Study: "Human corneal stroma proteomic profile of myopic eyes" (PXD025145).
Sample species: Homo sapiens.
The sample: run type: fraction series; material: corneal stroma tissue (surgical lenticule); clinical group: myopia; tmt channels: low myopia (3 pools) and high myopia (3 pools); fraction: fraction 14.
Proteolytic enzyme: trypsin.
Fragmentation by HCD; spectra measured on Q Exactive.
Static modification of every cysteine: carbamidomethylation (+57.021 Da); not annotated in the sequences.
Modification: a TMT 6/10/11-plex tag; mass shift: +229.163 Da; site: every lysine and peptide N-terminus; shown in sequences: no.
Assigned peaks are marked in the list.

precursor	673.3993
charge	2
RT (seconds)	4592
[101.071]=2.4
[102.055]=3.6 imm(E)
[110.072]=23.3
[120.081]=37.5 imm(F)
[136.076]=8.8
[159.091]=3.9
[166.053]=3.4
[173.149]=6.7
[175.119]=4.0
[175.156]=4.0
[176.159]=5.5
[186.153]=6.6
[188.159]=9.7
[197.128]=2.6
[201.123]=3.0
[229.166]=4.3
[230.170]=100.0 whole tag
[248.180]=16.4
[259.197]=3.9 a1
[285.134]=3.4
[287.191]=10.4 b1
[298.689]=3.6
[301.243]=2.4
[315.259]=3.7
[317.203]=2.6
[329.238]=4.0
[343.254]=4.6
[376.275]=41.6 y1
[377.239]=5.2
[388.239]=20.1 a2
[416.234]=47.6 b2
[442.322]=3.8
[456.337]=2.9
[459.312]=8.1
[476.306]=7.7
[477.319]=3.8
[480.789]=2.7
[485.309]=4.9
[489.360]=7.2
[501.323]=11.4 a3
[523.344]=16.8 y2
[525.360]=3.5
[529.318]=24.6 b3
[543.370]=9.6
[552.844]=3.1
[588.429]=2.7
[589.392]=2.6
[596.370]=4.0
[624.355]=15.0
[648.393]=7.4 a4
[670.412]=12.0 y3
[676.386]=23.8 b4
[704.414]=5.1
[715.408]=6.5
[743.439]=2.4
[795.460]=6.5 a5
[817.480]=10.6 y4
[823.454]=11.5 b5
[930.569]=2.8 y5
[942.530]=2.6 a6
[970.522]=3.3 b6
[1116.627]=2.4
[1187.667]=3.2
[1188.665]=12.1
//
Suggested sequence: GEIFFFK
Assignment confidence: very strong, 98%
Mods: only the fixed ones; Chemical formula: C62[13C]8H102N10[15N]2O14; Precursor error: -0.5 ppm; Share of listed intensity explained: 62%; Backbone bonds with an ion: 6 of 6; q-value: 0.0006; Neutral mass: 1344.784 Da